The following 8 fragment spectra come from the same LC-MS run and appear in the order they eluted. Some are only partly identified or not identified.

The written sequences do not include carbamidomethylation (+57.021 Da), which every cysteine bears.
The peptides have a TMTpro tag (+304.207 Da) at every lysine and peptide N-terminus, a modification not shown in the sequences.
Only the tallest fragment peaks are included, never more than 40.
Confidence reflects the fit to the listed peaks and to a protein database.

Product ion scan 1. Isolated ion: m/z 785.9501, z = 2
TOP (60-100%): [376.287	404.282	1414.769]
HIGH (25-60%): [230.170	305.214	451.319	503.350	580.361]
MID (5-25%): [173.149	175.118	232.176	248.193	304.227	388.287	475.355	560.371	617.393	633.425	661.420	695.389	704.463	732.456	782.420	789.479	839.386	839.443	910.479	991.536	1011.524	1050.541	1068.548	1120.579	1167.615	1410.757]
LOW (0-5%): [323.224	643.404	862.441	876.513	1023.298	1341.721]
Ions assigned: whole tag 305.214, a1 376.287, b1 404.282, y1 451.319, a2 475.355, b2 503.350, b3 560.371, y2 580.361, a4 633.425, b4-H2O 643.404, b4 661.420, y3 695.389, a5 704.463, b5 732.456, y4 782.420, b6 789.479, y5 839.443, b7 876.513, y6 910.479, b8 991.536, y7 1011.524, y8-H2O 1050.541, y8 1068.548, b9 1120.579, y9 1167.615
Sequence: VVGTAGSDEK
Match confidence: very high
Monoisotopic mass: 1569.8859 Da
Precursor mass error: -0.2 ppm
Cleavages seen: 9 of 9
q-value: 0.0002
Protein: Prostaglandin reductase 1 (Ptgr1, Q91YR9)

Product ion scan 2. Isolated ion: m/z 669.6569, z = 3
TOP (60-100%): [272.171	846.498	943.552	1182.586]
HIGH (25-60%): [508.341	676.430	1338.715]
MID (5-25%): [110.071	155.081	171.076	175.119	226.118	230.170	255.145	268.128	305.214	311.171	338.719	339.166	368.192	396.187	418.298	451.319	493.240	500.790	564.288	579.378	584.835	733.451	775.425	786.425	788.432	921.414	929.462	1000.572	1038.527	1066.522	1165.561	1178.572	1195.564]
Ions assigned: imm(H) 110.071, y1 175.119, y2-NH3 255.145, y2 272.171, whole tag 305.214, b7-CH4SO 929.462, b8-CH4SO 1066.522, b9-CH4SO 1195.564
Sequence: TM(ox)PGGNDHEIFTDPR
Match confidence: low

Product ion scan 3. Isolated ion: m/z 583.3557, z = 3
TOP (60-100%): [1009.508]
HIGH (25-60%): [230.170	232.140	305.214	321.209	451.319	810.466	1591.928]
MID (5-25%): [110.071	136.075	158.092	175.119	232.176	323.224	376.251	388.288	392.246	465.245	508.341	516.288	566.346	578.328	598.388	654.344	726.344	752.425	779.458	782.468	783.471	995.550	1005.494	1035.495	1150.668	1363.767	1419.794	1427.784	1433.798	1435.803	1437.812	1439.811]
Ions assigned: whole tag 305.214, b1 392.246, y1 451.319, y2 598.388, y4 810.466, b5 1150.668
Sequence: SKNPDFK
Match confidence: very high
Monoisotopic mass: 1747.0450 Da
Precursor mass error: +0.2 ppm
Cleavages seen: 4 of 6
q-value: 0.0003
Protein: Spliceosome associated factor 3, U4/U6 recycling protein (Sart3, Q9JLI8)

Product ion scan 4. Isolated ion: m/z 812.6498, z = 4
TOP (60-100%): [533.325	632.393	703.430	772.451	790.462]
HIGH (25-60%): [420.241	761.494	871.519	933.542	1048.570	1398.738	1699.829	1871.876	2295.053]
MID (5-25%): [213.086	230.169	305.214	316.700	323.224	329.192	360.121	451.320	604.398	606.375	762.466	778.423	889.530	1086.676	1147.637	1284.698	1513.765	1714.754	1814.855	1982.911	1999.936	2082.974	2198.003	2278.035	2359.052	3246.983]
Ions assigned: int PD 213.086, whole tag 305.214, y3 329.192, int PDM(ox) 360.121, b1 420.241, b2 533.325, a3 604.398, b3 632.393, b4 703.430, y4 761.494, a5 762.466, b5-H2O 772.451, b5 790.462, b6-H2O 871.519, b6 889.530, y6 933.542, y7 1048.570, y8 1147.637, y9 1284.698, y10 1398.738, y11 1513.765, y13 1699.829, y14 1814.855, y15 1871.876, y16-NH3 1982.911, y16 1999.936, y17-CH4SO 2082.974, y18-CH4SO 2198.003, y19-CH4SO 2295.053, y19 2359.052
Sequence: DLVASVPDM(ox)QGDGEDNHVDGDKGPR
Match confidence: very high
Monoisotopic mass: 3246.5708 Da
Precursor mass error: -0.2 ppm
Cleavages seen: 18 of 24
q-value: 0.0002
Protein: Dr1-associated corepressor (Drap1, Q9D6N5)

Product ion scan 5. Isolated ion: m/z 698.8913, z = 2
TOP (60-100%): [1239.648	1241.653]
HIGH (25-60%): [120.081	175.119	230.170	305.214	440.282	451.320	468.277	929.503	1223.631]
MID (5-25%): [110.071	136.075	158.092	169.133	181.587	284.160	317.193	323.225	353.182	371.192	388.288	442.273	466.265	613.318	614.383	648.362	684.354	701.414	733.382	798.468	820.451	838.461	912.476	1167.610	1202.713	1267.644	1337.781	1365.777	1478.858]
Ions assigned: imm(Y) 136.075, y1-NH3 158.092, y1 175.119, int PVS 284.160, whole tag 305.214, y3 317.193, int PVSS 371.192, a1 440.282, b1 468.277, int PVSSIE 613.318, y7 733.382, b5-H2O 820.451, b5 838.461, y9-NH3 912.476, y9 929.503
Sequence: YPVSSIEAAR
Match confidence: very high
Monoisotopic mass: 1395.7683 Da
Precursor mass error: -0.2 ppm
Cleavages seen: 5 of 9
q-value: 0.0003
Protein: Lamina-associated polypeptide 2, isoforms alpha/zeta (Tmpo, Q61033)

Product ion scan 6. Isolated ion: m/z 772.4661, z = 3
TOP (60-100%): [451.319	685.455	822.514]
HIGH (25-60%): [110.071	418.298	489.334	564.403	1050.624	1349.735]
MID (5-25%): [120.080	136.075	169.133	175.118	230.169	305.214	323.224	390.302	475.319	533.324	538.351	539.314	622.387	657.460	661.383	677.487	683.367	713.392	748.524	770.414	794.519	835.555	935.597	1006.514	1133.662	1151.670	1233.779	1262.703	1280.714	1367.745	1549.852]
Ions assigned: imm(H) 110.071, whole tag 305.214, a1 390.302, b1 418.298, y1 451.319, b2 489.334, y2 564.403, a4 657.460, y3 677.487, b4 685.455, y4 748.524, a5 794.519, b5 822.514, y5 835.555, b6 935.597, b7 1050.624, b8-H2O 1133.662, b8 1151.670, b9-H2O 1262.703, b9 1280.714, b10-H2O 1349.735, b10 1367.745, b12-H2O 1549.852
Sequence: IAPVHIDTESISALIK
Match confidence: very high
Monoisotopic mass: 2314.3757 Da
Precursor mass error: +0.3 ppm
Cleavages seen: 14 of 15
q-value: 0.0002
Protein: Sister chromatid cohesion protein PDS5 homolog B (Pds5b, Q4VA53)

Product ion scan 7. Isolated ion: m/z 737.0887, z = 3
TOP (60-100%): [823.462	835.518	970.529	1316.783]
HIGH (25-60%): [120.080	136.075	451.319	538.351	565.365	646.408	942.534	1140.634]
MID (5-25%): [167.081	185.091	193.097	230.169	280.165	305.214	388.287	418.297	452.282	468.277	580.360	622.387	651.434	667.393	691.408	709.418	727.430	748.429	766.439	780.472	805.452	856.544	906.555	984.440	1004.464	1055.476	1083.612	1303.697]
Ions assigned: imm(F) 120.080, imm(Y) 136.075, int PS-H2O 167.081, int PS 185.091, whole tag 305.214, y1 451.319, b1 452.282, y2 538.351, b2 565.365, b3 622.387, y3 651.434, b4-H2O 691.408, b4 709.418, b5-H2O 748.429, b5 766.439, b6-H2O 805.452, b6 823.462, y5 835.518, y6 906.555, a7 942.534, b7 970.529, b8 1083.612, b9 1140.634, b10 1303.697
Sequence: FLGSGGFIGYAPSLSK
Match confidence: very high
Monoisotopic mass: 2208.2440 Da
Precursor mass error: +0.1 ppm
Cleavages seen: 14 of 15
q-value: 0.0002

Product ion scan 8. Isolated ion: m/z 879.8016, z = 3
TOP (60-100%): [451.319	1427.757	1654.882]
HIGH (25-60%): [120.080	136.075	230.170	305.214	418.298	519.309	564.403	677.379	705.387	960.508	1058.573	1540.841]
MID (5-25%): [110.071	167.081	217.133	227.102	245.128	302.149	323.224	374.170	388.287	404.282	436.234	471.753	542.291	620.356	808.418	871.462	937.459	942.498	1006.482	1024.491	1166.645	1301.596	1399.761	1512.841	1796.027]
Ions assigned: imm(F) 120.080, imm(Y) 136.075, int PFG 302.149, whole tag 305.214, y1 451.319, y2 564.403, b3 620.356, b4 677.379, b5 808.418, b6 937.459, b7-H2O 1006.482, b7 1024.491, b9 1301.596
Sequence: SLDGMESYNLPFGMNIIK
Match confidence: high
Monoisotopic mass: 2636.3839 Da
Precursor mass error: -0.4 ppm
Cleavages seen: 8 of 17
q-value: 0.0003
Protein: Solute carrier family 23 member 2 (Slc23a2, Q9EPR4)

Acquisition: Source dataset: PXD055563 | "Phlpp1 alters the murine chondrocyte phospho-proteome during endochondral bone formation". Species of origin: Mus musculus. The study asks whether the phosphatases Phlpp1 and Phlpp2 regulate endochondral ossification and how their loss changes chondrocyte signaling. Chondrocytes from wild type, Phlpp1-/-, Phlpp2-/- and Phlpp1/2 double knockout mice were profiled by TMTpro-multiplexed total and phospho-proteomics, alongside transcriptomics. Recorded for this sample: material: chondrocytes; extract: total protein (unenriched); fraction: 02. Proteins were cut into peptides with trypsin. Instrument of acquisition: Orbitrap Fusion Lumos.